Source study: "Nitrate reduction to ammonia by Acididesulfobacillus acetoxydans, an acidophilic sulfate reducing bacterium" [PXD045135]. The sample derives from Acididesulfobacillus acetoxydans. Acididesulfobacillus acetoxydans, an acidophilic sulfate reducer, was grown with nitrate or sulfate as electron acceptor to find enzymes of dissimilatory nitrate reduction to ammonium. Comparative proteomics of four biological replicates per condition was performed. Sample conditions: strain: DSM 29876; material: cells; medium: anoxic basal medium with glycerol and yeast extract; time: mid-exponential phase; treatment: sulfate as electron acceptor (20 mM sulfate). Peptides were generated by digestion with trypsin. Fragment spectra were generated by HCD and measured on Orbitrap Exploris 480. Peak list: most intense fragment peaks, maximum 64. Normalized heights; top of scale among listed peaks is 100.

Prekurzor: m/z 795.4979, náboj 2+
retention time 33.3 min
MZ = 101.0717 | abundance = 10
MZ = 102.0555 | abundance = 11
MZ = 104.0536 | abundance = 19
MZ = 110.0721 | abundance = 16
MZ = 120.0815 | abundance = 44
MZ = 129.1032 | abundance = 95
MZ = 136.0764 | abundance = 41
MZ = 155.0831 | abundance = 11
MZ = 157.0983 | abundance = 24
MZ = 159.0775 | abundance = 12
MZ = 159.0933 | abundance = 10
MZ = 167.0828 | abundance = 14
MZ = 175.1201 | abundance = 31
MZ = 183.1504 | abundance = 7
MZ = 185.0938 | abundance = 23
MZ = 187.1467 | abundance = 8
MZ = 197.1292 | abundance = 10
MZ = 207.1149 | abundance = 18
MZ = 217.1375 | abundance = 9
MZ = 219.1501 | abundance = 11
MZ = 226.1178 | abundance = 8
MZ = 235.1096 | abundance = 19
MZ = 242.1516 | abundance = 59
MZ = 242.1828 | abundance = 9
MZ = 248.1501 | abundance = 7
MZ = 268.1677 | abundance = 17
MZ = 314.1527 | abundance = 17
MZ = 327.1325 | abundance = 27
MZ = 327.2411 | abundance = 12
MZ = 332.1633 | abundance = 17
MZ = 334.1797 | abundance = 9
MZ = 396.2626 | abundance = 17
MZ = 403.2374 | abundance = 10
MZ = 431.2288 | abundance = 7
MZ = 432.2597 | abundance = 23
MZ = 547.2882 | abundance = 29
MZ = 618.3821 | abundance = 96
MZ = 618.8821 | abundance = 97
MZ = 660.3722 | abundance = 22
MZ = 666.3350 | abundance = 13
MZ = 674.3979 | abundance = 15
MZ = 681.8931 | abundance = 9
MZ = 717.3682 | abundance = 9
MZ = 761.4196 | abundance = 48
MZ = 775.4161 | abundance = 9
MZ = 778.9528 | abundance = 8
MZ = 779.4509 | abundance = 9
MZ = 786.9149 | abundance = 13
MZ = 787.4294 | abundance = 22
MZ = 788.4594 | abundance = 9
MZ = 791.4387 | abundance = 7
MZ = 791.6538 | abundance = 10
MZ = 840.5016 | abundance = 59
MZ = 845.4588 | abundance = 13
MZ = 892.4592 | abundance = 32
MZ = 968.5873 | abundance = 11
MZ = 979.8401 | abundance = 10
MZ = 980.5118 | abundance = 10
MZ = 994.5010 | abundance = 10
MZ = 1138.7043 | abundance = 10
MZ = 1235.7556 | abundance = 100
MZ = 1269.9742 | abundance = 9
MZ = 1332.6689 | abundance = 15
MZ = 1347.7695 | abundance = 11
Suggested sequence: AGLIPGLKPALEAALR
Confidence: 0.90
Chemical formula: C73H128N20O19 | Precursor error: +9.3 ppm | Share of listed intensity explained: 37% | Backbone bonds with an ion: 6 of 15 | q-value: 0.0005
Interpreted peaks:
MZ = 101.0717 | abundance = 10 | annotation = a2
MZ = 102.0555 | abundance = 11 | annotation = Imm-E
MZ = 104.0536 | abundance = 19 | annotation = ?
MZ = 110.0721 | abundance = 16 | annotation = ?
MZ = 120.0815 | abundance = 44 | annotation = ?
MZ = 129.1032 | abundance = 95 | annotation = ?
MZ = 136.0764 | abundance = 41 | annotation = ?
MZ = 155.0831 | abundance = 11 | annotation = ?
MZ = 157.0983 | abundance = 24 | annotation = ?
MZ = 159.0775 | abundance = 12 | annotation = ?
MZ = 159.0933 | abundance = 10 | annotation = ?
MZ = 167.0828 | abundance = 14 | annotation = ?
MZ = 175.1201 | abundance = 31 | annotation = y1
MZ = 183.1504 | abundance = 7 | annotation = ?
MZ = 185.0938 | abundance = 23 | annotation = ?
MZ = 187.1467 | abundance = 8 | annotation = ?
MZ = 197.1292 | abundance = 10 | annotation = ?
MZ = 207.1149 | abundance = 18 | annotation = ?
MZ = 217.1375 | abundance = 9 | annotation = ?
MZ = 219.1501 | abundance = 11 | annotation = ?
MZ = 226.1178 | abundance = 8 | annotation = ?
MZ = 235.1096 | abundance = 19 | annotation = ?
MZ = 242.1516 | abundance = 59 | annotation = b3
MZ = 242.1828 | abundance = 9 | annotation = ?
MZ = 248.1501 | abundance = 7 | annotation = ?
MZ = 268.1677 | abundance = 17 | annotation = int. IPG
MZ = 314.1527 | abundance = 17 | annotation = ?
MZ = 327.1325 | abundance = 27 | annotation = ?
MZ = 327.2411 | abundance = 12 | annotation = ?
MZ = 332.1633 | abundance = 17 | annotation = ?
MZ = 334.1797 | abundance = 9 | annotation = ?
MZ = 396.2626 | abundance = 17 | annotation = int. PGLK
MZ = 403.2374 | abundance = 10 | annotation = ?
MZ = 431.2288 | abundance = 7 | annotation = ?
MZ = 432.2597 | abundance = 23 | annotation = ?
MZ = 547.2882 | abundance = 29 | annotation = ?
MZ = 618.3821 | abundance = 96 | annotation = y12^2
MZ = 618.8821 | abundance = 97 | annotation = y12^2+i
MZ = 660.3722 | abundance = 22 | annotation = ?
MZ = 666.3350 | abundance = 13 | annotation = ?
MZ = 674.3979 | abundance = 15 | annotation = ?
MZ = 681.8931 | abundance = 9 | annotation = ?
MZ = 717.3682 | abundance = 9 | annotation = ?
MZ = 761.4196 | abundance = 48 | annotation = ?
MZ = 775.4161 | abundance = 9 | annotation = ?
MZ = 778.9528 | abundance = 8 | annotation = ?
MZ = 779.4509 | abundance = 9 | annotation = ?
MZ = 786.9149 | abundance = 13 | annotation = ?
MZ = 787.4294 | abundance = 22 | annotation = ?
MZ = 788.4594 | abundance = 9 | annotation = ?
MZ = 791.4387 | abundance = 7 | annotation = ?
MZ = 791.6538 | abundance = 10 | annotation = ?
MZ = 840.5016 | abundance = 59 | annotation = y8
MZ = 845.4588 | abundance = 13 | annotation = ?
MZ = 892.4592 | abundance = 32 | annotation = ?
MZ = 968.5873 | abundance = 11 | annotation = y9
MZ = 979.8401 | abundance = 10 | annotation = ?
MZ = 980.5118 | abundance = 10 | annotation = ?
MZ = 994.5010 | abundance = 10 | annotation = ?
MZ = 1138.7043 | abundance = 10 | annotation = y11
MZ = 1235.7556 | abundance = 100 | annotation = y12
MZ = 1269.9742 | abundance = 9 | annotation = ?
MZ = 1332.6689 | abundance = 15 | annotation = ?
MZ = 1347.7695 | abundance = 11 | annotation = ?